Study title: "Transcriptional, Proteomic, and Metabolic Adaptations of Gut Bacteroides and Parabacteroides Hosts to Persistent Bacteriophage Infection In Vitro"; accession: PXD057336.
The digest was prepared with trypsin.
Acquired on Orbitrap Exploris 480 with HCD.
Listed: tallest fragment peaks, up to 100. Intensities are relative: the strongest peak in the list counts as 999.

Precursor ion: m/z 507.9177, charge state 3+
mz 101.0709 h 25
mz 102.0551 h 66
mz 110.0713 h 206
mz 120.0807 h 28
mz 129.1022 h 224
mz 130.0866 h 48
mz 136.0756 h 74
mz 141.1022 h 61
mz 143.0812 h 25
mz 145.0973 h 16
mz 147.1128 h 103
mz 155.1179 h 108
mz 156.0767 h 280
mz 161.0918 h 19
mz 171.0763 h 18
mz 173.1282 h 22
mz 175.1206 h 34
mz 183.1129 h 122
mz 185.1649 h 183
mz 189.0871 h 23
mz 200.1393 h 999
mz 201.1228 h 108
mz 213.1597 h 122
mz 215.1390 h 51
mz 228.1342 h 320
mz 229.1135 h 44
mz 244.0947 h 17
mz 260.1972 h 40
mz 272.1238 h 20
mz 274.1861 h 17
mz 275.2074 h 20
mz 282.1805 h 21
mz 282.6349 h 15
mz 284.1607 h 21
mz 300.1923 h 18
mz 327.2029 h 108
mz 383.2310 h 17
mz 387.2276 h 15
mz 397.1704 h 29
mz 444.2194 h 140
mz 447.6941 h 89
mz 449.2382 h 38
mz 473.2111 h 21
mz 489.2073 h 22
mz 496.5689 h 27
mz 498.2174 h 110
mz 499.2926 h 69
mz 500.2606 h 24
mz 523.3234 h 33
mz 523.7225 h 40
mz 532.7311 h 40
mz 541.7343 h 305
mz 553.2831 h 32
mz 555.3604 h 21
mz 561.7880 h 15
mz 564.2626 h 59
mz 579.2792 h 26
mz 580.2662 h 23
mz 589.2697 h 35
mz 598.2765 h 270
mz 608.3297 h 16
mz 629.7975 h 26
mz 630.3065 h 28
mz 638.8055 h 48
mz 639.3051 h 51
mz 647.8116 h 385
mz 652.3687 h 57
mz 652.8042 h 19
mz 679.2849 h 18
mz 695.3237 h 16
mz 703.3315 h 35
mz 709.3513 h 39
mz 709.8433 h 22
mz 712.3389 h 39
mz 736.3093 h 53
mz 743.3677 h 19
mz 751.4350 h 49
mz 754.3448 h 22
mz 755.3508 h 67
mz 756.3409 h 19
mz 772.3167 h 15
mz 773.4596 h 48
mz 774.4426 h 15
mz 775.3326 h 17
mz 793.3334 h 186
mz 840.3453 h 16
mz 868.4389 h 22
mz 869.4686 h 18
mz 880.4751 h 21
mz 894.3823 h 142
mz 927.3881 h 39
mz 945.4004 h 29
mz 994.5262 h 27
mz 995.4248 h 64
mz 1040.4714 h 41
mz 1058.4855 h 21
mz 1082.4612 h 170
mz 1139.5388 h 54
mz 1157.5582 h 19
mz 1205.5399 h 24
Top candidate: NIVLSTTGGDDRHH - firm, 99%
Elemental formula: C62H100N22O23
Monoisotopic mass: 1520.7332 Da
Error: -1.2 ppm
Precursor neutral mass: 1520.731 Da
Order not shown by the fragments: N1-I2, R12-H13
Fragment annotation:
imm. H: 110.07
y1: 156.08
internal ST-CO: 161.09
internal ST-H2O: 171.08
internal LS-CO: 173.13
internal LS-H2O: 183.11
internal IV-CO: 185.16
internal ST: 189.09
a2: 200.14
internal LS: 201.12
internal IV: 213.16
b2: 228.13
internal VLS-H2O: 282.18
y4²⁺: 282.63
internal VLS: 300.19
b3: 327.20
y7²⁺: 397.17
y8²⁺: 447.69
y3: 449.24
y9²⁺: 498.22
y10-H2O²⁺: 532.73
y10²⁺: 541.73
y4: 564.26
y11-H2O²⁺: 589.27
y11²⁺: 598.28
y12-H2O²⁺: 638.81
y12-H2O²⁺+i: 639.31
y12²⁺: 647.81
y5: 679.28
y6: 736.31
y7: 793.33
y8: 894.38
y9: 995.42
y10: 1082.46